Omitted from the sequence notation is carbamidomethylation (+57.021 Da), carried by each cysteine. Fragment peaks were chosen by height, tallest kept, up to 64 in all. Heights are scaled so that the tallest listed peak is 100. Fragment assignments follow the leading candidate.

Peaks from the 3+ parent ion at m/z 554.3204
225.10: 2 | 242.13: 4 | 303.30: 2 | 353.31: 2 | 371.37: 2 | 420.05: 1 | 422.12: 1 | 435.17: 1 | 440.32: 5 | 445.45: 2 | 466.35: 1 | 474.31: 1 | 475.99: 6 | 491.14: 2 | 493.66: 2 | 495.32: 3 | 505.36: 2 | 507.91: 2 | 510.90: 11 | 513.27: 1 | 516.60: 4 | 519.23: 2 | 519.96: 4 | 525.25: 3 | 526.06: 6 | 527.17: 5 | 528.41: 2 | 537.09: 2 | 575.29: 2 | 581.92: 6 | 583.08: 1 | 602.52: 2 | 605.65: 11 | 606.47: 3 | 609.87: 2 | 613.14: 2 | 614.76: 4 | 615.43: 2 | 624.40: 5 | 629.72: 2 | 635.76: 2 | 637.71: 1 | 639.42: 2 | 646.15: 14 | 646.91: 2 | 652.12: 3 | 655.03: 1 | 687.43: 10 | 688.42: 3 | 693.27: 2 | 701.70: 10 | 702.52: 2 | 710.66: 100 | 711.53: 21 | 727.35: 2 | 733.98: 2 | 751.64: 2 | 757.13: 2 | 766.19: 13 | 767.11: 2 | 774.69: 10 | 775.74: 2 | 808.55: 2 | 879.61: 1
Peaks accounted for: 710.66 y13++ | 646.15 y12++ | 766.19 y14-NH3++ | 774.69 y14++ | 701.70 y13-H2O++ | 581.92 y11++ | 475.99 y9++ | 624.40 y5 | 242.13 b2 | 808.55 y7
Proposed sequence: LQEQLVAAALALHQR
ID confidence: 0.99
Elemental formula: C73H125N23O21
Calculated monoisotopic mass: 1659.9420 Da
Bond coverage: 7 of 14
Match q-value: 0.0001
Order not shown by the fragments: L5-V6, A9-L10, A11-R15

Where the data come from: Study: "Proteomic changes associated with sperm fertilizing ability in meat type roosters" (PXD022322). Biological source: Gallus gallus. Conditions of this sample: material: spermatozoa. Protease: trypsin. Mass spectrometer: LTQ Orbitrap Velos. Low-resolution MS/MS; allow 0.5 m/z on fragment masses.